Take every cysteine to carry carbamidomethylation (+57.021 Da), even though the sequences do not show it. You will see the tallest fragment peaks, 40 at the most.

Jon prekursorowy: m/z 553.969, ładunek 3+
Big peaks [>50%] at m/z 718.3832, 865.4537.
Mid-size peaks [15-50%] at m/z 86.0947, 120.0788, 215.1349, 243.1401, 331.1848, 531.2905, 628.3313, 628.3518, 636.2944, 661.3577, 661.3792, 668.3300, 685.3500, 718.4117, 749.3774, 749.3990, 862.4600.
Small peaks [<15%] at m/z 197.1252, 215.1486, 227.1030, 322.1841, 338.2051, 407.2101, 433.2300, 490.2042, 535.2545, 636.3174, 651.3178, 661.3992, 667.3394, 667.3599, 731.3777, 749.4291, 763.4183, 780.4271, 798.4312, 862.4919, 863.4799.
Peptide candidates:
- QLLSNELLLTQMEK	0.90
Modified residues: none | Chemical formula: C72H126N18O24S | Monoisotopic mass: 1658.8913 Da | Intensity explained: 29% | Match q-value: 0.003 | Taxon: Homo sapiens | Measured neutral mass: 1658.885 Da | Residues whose order the peaks leave open: Q1-E6, Q11-K14
Ion assignments:
86.0947 immonium L/I
338.2051 b3-NH3+
535.2545 y4+
636.2944 y5+
667.3394 b6-H2O+
668.3300 b6-NH3+
685.3500 b6+
731.3777 y6-H2O+
749.3774 y6+
780.4271 b7-H2O+
798.4312 b7+
862.4600 y7+

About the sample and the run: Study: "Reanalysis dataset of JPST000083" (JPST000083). Taxonomy: Homo sapiens. Deep proteome profiling of a human induced pluripotent stem cell line by single-shot LC-MS/MS on a two-meter monolithic silica C18 capillary column without prefractionation. there are no experimental groups. For digestion, trypsin was used. The mass spectrometer was TripleTOF 5600.